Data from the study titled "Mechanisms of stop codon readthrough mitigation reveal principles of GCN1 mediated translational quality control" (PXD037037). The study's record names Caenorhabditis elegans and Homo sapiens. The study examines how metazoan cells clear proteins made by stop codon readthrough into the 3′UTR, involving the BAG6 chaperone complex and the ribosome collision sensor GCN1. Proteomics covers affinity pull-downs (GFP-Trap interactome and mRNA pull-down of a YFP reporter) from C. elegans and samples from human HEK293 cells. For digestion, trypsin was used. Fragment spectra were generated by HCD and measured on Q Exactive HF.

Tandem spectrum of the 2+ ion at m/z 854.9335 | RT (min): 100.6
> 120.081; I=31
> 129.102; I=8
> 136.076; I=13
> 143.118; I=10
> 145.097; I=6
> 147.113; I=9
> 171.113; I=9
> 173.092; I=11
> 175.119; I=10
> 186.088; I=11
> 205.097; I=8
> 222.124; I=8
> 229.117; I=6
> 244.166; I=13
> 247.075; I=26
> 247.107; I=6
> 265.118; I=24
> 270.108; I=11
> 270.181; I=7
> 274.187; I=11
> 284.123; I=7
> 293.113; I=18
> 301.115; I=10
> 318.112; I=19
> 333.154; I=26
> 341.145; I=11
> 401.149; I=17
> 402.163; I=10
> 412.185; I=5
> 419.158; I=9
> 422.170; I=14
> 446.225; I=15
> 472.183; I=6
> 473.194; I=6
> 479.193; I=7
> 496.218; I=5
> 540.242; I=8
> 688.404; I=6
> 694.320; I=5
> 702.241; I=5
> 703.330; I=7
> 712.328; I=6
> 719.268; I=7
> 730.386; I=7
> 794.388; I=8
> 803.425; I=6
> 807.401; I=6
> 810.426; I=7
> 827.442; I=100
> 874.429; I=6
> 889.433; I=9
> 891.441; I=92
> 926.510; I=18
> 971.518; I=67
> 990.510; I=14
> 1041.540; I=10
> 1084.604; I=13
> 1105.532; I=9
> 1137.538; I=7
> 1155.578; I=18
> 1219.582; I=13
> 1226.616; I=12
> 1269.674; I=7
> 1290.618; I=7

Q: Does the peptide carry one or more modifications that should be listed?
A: The answer is no.

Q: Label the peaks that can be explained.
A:
m/z 147.113: y1 +K
m/z 688.404: y6
m/z 803.425: y7 +D
m/z 971.518: y9 +PA
m/z 1084.604: y10 +L
m/z 1269.674: y12 +GQ
m/z 293.113: b2 +EY
m/z 129.102: y1-H2O
m/z 422.170: b3-H2O
m/z 479.193: b4-H2O
m/z 265.118: a2
m/z 412.185: a3
m/z 284.123: PAD internal
m/z 333.154: FGQ internal
m/z 496.218: YFGQ internal
m/z 540.242: PADQQ internal
m/z 120.081: immonium F
m/z 136.076: immonium Y

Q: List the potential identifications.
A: {"EYFGQLPADQQATLK": 0.99}
Apparently also in the isolation window: MDATANDVPPM(+15.99)FEVR (2+), giving y1 175.119, b2 247.075, y2 274.187, b3 318.112, b4 419.158, b7 719.268, y6 794.388, y7 891.441, y8 990.510, y9 1105.532, y10 1219.582, y11 1290.618